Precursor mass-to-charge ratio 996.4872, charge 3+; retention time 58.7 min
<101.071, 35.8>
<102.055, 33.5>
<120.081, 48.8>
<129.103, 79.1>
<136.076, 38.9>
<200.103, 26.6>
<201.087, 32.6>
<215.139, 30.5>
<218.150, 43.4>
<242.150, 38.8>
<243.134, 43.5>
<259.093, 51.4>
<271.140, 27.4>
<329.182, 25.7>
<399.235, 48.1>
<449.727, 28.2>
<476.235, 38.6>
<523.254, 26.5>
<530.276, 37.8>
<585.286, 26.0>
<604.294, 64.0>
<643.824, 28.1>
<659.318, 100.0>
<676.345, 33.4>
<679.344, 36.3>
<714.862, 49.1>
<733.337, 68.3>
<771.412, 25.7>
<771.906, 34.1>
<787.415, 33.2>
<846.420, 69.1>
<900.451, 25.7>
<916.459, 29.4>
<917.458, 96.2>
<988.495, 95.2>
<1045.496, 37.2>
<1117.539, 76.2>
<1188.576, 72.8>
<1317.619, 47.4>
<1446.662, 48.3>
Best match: RLEMEKEELQAALEEAEAALEQEEAK
Certainty: confident, 99%
Calculated monoisotopic mass: 2986.4441 Da
Precursor mass error: -1.5 ppm
Intensity explained: 89%
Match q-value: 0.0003
Identified fragments:
y2: 218.150
y4: 476.235
y5: 604.294
y6: 733.337
y7: 846.420
y8: 917.458
y9: 988.495
y10: 1117.539
y11: 1188.576
y12: 1317.619
y13: 1446.662
b3: 399.235
b4: 530.276
b5: 659.318
b6: 787.415
b7: 916.459
b8: 1045.496
b8++: 523.254
b10++: 643.824
b11++: 679.344
b12++: 714.862
b15++: 900.451
y1-H2O: 129.103
y3-H2O: 329.182
b7-H2O++: 449.727
int(QA): 200.103
int(EA): 201.087
int(LE-CO): 215.139
int(LQ): 242.150
int(LE): 243.134
int(EE): 259.093
int(QAA): 271.140
Q immonium: 101.071
E immonium: 102.055

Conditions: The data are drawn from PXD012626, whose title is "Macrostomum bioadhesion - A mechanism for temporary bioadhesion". Sample source (organism): Macrostomum lignano. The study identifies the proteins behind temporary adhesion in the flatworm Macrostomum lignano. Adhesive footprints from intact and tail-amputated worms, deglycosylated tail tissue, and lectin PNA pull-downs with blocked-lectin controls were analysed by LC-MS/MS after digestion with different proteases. Experimental condition: strain: DV1. The digesting enzyme was trypsin. Peptides were fragmented with HCD and the spectra were recorded on Q Exactive.